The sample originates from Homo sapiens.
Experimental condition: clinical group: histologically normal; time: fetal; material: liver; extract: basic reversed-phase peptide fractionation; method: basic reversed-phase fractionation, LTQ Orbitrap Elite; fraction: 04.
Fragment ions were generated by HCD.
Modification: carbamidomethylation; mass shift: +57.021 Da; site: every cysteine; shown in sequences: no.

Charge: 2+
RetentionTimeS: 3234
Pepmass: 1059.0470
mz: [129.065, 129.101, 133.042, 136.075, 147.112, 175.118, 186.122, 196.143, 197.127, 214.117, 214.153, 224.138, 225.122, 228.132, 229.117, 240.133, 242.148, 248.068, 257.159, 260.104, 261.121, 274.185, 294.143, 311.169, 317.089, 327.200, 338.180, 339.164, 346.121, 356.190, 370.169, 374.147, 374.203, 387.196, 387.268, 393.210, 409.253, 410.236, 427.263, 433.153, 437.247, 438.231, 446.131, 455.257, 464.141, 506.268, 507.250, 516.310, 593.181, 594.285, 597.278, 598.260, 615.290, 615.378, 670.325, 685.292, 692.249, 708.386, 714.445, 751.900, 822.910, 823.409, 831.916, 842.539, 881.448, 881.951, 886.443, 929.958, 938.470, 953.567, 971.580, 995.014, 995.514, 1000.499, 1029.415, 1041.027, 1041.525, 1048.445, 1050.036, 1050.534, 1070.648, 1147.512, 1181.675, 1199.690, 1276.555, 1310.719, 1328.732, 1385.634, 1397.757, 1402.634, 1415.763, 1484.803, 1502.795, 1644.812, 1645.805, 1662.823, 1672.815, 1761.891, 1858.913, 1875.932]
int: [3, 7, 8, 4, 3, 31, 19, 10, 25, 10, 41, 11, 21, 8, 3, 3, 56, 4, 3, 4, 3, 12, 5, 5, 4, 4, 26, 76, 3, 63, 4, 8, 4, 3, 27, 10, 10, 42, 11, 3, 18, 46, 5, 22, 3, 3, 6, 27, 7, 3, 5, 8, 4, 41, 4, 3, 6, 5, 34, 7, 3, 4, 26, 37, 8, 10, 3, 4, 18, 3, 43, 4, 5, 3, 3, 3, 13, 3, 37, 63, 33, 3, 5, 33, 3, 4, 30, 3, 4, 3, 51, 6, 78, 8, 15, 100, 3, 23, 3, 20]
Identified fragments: 175.118 (y1 +R) | 274.185 (y2 +V) | 387.268 (y3 +I) | 516.310 (y4 +E) | 615.378 (y5 +V) | 714.445 (y6 +V) | 842.539 (y7 +K) | 971.580 (y8 +E) | 1070.648 (y9 +V) | 1199.690 (y10 +E) | 1328.732 (y11 +E) | 1415.763 (y12 +S) | 708.386 (y12++) | 1502.795 (y13 +S) | 751.900 (y13++) | 1662.823 (y14 +C) | 831.916 (y14++) | 1761.891 (y15 +V) | 881.448 (y15++) | 1875.932 (y16 +N) | 938.470 (y16++) | 995.014 (y17++ +L) | 242.148 (b2 +QL) | 356.190 (b3 +N) | 455.257 (b4 +V) | 615.290 (b5 +C) | 257.159 (y2-NH3) | 953.567 (y8-H2O) | 1181.675 (y10-H2O) | 1310.719 (y11-H2O) | 1397.757 (y12-H2O) | 1644.812 (y14-H2O) | 1645.805 (y14-NH3) | 822.910 (y14-H2O++) | 823.409 (y14-NH3++) | 1858.913 (y16-NH3) | 929.958 (y16-NH3++) | 224.138 (b2-H2O) | 225.122 (b2-NH3) | 338.180 (b3-H2O) | 339.164 (b3-NH3) | 437.247 (b4-H2O) | 438.231 (b4-NH3) | 597.278 (b5-H2O) | 598.260 (b5-NH3) | 685.292 (b6-NH3) | 1029.415 (b9-H2O) | 1385.634 (b12-H2O) | 214.153 (a2) | 427.263 (a4) | 1050.036 (precursor-H2O++) | 1050.534 (precursor-NH3++) | 186.122 (int. NV-CO) | 214.117 (int. NV) | 228.132 (int. LN) | 229.117 (int. EV) | 248.068 (int. CS) | 260.104 (int. VC) | 327.200 (int. LNV) | 346.121 (int. SEE) | 374.147 (int. NVC) | 433.153 (int. SSEE) | 464.141 (int. CSSE) | 133.042 (imm(C(cam))) | 881.951 (y15++ isotope) | 995.514 (y17++ isotope)
Potential peptides:
- QLNVCSSEEVEKVVEIVR (high)
PTMs: only the fixed ones
Molecular formula: C89H153N25O32S
Monoisotopic mass: 2116.0834 Da
Precursor error: -1.9 ppm
Cleavages seen: 17 of 17
Residues the ladder does not order: none